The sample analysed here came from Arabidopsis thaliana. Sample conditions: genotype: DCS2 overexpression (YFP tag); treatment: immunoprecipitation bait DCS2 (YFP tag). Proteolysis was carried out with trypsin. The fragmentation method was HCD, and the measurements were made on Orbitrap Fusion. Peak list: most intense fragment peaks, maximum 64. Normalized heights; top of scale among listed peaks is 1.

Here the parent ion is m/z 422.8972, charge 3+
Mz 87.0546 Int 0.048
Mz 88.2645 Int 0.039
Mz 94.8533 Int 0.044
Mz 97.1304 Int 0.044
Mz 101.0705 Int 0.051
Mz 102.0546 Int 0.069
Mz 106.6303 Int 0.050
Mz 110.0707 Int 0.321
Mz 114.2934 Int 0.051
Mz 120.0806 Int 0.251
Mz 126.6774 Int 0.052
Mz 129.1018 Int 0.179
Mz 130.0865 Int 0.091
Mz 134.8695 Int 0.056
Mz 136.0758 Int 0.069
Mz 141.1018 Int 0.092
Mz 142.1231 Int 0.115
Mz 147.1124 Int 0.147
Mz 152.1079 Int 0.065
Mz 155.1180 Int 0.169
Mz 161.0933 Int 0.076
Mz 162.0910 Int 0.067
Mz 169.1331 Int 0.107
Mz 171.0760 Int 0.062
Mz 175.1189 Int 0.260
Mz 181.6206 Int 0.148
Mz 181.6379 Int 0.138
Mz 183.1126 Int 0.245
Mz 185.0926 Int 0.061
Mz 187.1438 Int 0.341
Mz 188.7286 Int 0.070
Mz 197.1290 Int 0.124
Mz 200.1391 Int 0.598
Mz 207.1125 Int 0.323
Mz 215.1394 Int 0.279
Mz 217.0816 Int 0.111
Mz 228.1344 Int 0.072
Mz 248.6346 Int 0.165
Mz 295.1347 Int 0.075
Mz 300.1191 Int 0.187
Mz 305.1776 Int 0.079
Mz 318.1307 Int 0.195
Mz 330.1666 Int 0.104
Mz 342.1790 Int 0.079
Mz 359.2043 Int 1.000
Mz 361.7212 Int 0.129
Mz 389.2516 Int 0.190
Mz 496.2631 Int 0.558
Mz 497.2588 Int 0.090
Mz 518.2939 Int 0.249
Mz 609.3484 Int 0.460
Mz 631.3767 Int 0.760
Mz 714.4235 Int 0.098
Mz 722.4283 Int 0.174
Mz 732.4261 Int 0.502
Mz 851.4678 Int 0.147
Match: NLTSEILHPSR
Confidence in the match: 65%
Lower-ranked matches: NITSEILHPSR, 30%
Measured neutral mass: 1265.670 Da
Fragment assignments (best match): 175.1189 (y1); 359.2043 (y3); 496.2631 (y4); 248.6346 (y4^2+); 609.3484 (y5); 305.1776 (y5^2+); 722.4283 (y6); 361.7212 (y6^2+); 851.4678 (y7); 228.1344 (b2); 342.1790 (y3-NH3); 87.0546 (a1); 200.1391 (a2); 300.1191 (internal TSE-H2O); 318.1307 (internal TSE); 330.1666 (internal SEI); 102.0546 (immonium E); 110.0707 (immonium H)